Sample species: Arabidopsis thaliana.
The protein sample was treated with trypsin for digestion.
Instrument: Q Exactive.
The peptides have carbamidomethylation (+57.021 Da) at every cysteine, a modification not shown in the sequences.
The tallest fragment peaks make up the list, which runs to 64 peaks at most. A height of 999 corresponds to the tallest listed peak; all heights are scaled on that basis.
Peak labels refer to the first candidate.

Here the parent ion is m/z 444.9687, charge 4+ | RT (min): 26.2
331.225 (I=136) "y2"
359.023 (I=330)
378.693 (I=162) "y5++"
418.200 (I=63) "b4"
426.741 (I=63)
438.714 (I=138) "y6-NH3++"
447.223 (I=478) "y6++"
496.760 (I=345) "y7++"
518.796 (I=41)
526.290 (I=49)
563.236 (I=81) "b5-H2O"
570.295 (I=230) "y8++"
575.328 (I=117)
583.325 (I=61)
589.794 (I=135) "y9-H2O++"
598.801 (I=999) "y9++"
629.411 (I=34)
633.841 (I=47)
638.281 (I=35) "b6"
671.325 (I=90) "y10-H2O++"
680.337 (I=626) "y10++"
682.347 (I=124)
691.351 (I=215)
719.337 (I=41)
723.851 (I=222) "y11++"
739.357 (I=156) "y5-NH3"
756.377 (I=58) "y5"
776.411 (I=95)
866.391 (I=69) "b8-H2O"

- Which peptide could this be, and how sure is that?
  DKSSYGFVHYFDRR - 99%

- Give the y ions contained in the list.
  y2, y5, y6, y7, y8, y9, y10 and y11.

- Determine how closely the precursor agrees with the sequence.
  Expected m/z 444.9668; deviation +4.3 ppm.

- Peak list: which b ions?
  b4 and b6.

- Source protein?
  Oligouridylate-binding protein 1C (UBP1C, Q9LJH8), residues 94 to 107; it is shared, with other genes numbering 4.